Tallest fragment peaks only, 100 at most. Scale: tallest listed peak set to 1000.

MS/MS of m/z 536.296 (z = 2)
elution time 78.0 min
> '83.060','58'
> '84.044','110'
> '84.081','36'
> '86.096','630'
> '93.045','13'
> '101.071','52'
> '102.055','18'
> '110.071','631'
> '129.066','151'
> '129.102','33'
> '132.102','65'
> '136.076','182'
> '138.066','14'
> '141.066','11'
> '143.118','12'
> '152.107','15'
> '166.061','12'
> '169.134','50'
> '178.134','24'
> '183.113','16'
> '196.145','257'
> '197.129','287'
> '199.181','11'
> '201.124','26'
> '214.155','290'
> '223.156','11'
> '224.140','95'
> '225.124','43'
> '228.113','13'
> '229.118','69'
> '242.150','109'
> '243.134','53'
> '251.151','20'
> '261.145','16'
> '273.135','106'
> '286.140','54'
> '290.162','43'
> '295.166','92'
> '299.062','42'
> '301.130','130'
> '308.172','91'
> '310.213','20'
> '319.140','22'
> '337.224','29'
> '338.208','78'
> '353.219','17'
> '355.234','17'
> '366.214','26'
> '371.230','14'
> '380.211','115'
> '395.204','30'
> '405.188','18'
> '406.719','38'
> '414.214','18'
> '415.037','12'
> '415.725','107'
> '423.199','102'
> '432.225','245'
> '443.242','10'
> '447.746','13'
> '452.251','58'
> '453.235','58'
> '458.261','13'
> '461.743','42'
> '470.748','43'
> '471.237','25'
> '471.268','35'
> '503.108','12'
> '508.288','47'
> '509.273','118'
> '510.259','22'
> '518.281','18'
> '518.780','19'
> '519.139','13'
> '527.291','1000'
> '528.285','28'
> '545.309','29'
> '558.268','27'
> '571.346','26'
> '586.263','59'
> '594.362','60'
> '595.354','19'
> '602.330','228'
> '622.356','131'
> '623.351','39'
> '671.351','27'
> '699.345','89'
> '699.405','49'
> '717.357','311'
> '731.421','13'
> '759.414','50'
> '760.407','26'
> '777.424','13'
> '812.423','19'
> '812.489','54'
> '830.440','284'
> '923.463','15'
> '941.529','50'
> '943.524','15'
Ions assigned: 132.102: y1 +L; 295.166: y2 +Y; 432.225: y3 +H; 545.309: y4 +I; 602.330: y5 +G; 717.357: y6 +D; 830.440: y7 +L; 415.725: y7 2+; 943.524: y8 +I; 242.150: b2 +QI; 355.234: b3 +L; 777.424: b7; 470.748: b8 2+ +Y; 414.214: y3-H2O; 699.345: y6-H2O; 812.423: y7-H2O; 406.719: y7-H2O 2+; 224.140: b2-H2O; 225.124: b2-NH3; 337.224: b3-H2O; 338.208: b3-NH3; 452.251: b4-H2O; 453.235: b4-NH3; 509.273: b5-H2O; 510.259: b5-NH3; 622.356: b6-H2O; 759.414: b7-H2O; 760.407: b7-NH3; 380.211: b7-H2O 2+; 923.463: b8-NH3; 461.743: b8-H2O 2+; 101.071: a1; 214.155: a2; 201.124: int LD-CO; 223.156: int IH-CO; 229.118: int LD; 251.151: int IH; 273.135: int HY-CO; 286.140: int LDG; 301.130: int HY; 308.172: int GIH; 423.199: int DGIH; 471.237: int GIHY; 84.044: Imm-Q-NH3; 86.096: Imm-L/I; 110.071: Imm-H; 136.076: Imm-Y
Proposed sequence: QILDGIHYL
ID confidence: very strong, 99%
Share of listed intensity explained: 63%
Likely interfering peptide: KLTDIQIEL [z=2] - 261.145: y2; 458.261: b4; 571.346: b5; 699.405: b6; 812.489: b7; 941.529: b8

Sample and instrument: Species sampled: Homo sapiens. Sample details: run type: fraction series; strain: SK-N-MC expressing HLA-A*02:01; material: cells; health: Ewing sarcoma; treatment: interferon gamma; dose: 100 IU/mL; time: 24 h; extract: HLA class I peptides (bb7.2 immunoprecipitation); fraction: 6. Digestion: none; peptides measured without protease treatment. Peptides were fragmented with HCD and the spectra were recorded on Orbitrap Fusion.